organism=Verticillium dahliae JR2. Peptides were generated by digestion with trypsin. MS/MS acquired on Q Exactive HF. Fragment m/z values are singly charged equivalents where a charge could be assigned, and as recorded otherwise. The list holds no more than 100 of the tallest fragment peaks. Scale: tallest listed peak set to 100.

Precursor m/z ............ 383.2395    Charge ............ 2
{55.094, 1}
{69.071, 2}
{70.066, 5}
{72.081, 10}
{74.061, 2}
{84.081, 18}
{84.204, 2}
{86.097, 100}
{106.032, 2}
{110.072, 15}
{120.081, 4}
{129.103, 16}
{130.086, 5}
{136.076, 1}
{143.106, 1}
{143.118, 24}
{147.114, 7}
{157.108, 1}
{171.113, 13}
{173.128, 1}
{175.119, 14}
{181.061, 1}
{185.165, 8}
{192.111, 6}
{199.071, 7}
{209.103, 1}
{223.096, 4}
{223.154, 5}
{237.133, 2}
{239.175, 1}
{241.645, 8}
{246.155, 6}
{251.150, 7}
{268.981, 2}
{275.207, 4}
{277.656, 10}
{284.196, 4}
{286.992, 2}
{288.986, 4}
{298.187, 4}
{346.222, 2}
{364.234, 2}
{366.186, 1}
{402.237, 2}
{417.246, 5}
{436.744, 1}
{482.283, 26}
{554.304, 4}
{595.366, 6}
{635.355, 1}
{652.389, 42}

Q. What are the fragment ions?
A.
* 175.119 = y1
* 246.155 = y2
* 482.283 = y4
* 241.645 = y4(2+)
* 595.366 = y5
* 298.187 = y5(2+)
* 652.389 = y6
* 171.113 = b2
* 284.196 = b3
* 157.108 = y1-18
* 366.186 = y3-17
* 143.118 = a2
* 209.103 = int(HA)
* 237.133 = int(VH)
* 72.081 = immonium V
* 86.097 = immonium L/I
* 110.072 = immonium H

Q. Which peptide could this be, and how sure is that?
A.
1) IGIVHAR (prob. 95%)

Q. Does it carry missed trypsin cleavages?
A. No missed cleavages.